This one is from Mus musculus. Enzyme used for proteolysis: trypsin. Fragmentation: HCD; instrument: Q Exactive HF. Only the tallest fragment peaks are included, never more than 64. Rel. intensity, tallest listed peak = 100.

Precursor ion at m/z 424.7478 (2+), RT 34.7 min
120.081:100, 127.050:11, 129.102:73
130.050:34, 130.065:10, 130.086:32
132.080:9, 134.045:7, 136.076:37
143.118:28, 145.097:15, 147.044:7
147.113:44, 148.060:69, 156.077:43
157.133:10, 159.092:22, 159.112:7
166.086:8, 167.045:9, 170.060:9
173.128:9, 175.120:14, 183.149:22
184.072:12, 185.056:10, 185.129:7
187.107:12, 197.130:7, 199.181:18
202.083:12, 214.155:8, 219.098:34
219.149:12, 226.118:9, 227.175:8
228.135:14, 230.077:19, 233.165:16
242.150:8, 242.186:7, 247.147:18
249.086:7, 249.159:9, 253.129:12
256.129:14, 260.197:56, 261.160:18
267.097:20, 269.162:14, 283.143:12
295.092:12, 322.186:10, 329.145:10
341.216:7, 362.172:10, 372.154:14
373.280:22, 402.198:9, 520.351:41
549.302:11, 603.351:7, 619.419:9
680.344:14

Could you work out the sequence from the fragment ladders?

Precursor (2+) at m/z 424.7478: neutral mass 847.481 Da.

Reading from the C-terminal end, the y series starts at water plus a proton (19.018):
y1 147.113: +128.095 = K
y2 260.197: +113.084 = L/I
y3 373.280: +113.083 = L/I
y4 520.351: +147.071 = F
y5 619.419: +99.068 = V
Between the last y ion and the whole peptide (MH+): 229.07 = a gap, perhaps D + N

b ladder from the N-terminus, baseline proton = 1.007:
b2 230.077: +229.070 = a gap, perhaps D + N
b3 329.145: +99.068 = V

The steps fix [gap 229.070]VFLLK, where a mass stands for residues that they leave open. L stands for leucine or isoleucine, which have the same mass.

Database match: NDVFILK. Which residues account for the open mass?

Gap 229.070 -> ND (229.070)
Total: 847.480 Da calculated, 847.481 Da from the precursor.

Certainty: 98%
Labelled peaks: Imm-F 120.081, y1-H2O 129.102, y1-NH3 130.086, y1 147.113, a2 202.083, b2 230.077, y2-H2O 242.186, y2 260.197, b3 329.145, int. DVF 362.172, y3 373.280, y4 520.351, y5 619.419